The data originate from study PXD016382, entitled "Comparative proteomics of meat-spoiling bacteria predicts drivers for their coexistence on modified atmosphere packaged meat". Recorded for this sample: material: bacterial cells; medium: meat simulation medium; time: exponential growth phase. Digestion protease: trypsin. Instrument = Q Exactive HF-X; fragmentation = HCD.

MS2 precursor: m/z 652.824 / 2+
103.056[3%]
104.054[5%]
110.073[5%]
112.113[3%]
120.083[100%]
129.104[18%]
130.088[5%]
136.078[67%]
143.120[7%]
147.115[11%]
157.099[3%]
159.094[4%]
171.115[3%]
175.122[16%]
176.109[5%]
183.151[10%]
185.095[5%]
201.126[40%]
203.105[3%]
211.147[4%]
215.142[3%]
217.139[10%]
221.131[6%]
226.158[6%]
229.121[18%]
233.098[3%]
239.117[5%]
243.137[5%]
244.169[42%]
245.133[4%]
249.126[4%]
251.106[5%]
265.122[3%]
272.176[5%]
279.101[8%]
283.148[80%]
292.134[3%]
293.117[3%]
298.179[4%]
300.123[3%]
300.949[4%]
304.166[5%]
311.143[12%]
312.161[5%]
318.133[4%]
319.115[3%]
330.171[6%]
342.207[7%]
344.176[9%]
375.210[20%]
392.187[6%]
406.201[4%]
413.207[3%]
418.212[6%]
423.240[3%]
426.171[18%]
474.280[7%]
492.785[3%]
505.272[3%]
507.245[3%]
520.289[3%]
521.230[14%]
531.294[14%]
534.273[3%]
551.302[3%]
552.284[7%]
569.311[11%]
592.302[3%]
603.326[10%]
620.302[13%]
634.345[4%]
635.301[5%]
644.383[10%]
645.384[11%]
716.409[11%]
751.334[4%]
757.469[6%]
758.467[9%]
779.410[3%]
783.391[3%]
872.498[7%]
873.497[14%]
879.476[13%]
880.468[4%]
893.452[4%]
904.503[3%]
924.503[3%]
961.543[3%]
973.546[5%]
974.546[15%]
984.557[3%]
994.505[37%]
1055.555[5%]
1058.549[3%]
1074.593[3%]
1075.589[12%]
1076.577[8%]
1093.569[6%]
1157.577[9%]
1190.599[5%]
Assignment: FYDYLEVMPK (confidence 0.99)
Chemical formula: C63H89N11O17S
Intensity explained: 60%
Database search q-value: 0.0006
Measured neutral mass: 1303.633 Da
Order not fixed by the main ion series: none
Fragment matches:
ion	m/z
y1	147.115
y2	244.169
y3	375.210
y4	474.280
y5	603.326
y6	716.409
y7	879.476
y8	994.505
y9	1157.577
b2	311.143
b3	426.171
y1-H2O	129.104
y1-NH3	130.088
y2-H2O	226.158
a2	283.148
int. EV-CO	201.126
int. LE-CO	215.142
int. EV	229.121
int. LE	243.137
int. YD-CO	251.106
int. YD	279.101
int. LEV	342.207
int. DYL	392.187
int. YLE	406.201
int. YLEV	505.272
int. DYLE	521.230
Imm-M	104.054
Imm-F	120.083
Imm-Y	136.078